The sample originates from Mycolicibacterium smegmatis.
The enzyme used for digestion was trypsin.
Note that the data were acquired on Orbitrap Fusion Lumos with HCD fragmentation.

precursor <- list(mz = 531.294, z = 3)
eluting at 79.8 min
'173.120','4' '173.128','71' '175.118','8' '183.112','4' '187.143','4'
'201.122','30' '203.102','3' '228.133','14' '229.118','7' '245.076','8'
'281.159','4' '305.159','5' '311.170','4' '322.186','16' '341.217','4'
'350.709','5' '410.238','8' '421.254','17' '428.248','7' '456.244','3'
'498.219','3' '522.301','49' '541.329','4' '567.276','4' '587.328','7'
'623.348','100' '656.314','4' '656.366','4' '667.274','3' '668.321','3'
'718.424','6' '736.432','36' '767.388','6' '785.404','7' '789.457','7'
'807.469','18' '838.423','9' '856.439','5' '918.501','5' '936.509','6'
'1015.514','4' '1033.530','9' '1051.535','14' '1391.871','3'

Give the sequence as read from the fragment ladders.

The precursor ion (m/z 531.294, charge 3+) has a neutral mass of 1590.860 Da.

In the y series, reading runs from the C-terminus and begins at water plus a proton (19.018):
y1 175.118: +156.100 = R
y2 322.186: +147.068 = F
y3 421.254: +99.068 = V
y4 522.301: +101.047 = T
y5 623.348: +101.047 = T
y6 736.432: +113.084 = L/I
y7 807.469: +71.037 = A
y8 936.509: +129.040 = E
y9 1051.535: +115.026 = D
From the final y ion to the whole peptide (MH+): 540.33 = a gap of unknown composition

The b ions, taken from the N-terminus, build up from a proton (1.007):
b2 201.122: +200.115 = tentatively L/I + S, or T + V, order unknown
b? 428.248: +227.126 = tentatively A + R, or L/I + N, or Q + V, order unknown
b? 541.329: +113.081 = L/I
b? 785.404: +244.075 = tentatively D + E, or M(+15.99) + P, order unknown
b? 856.439: +71.035 = A

From these steps alone: [200.115 Da][227.126 Da]LDEALTTVFR. Read L as L or I.

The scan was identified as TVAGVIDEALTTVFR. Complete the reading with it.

TV accounts for the 200.115 gap (calc. 200.116).
AGV accounts for the 227.126 gap (calc. 227.127).
The whole peptide comes to 1590.862 Da, against 1590.860 measured.

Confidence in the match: secure, 99%
Ions assigned:
173.128  a2
175.118  y1
183.112  b2-H2O
201.122  b2
203.102  internal TT
228.133  internal VAG
229.118  internal ID
245.076  internal DE
305.159  y2-NH3
311.170  b4-H2O
322.186  y2
341.217  internal AGVI
410.238  b5-H2O
421.254  y3
428.248  b5
522.301  y4
541.329  b6
623.348  y5
718.424  y6-H2O
736.432  y6
767.388  b8-H2O
785.404  b8
789.457  y7-H2O
807.469  y7
838.423  b9-H2O
856.439  b9
918.501  y8-H2O
936.509  y8
1033.530  y9-H2O
1051.535  y9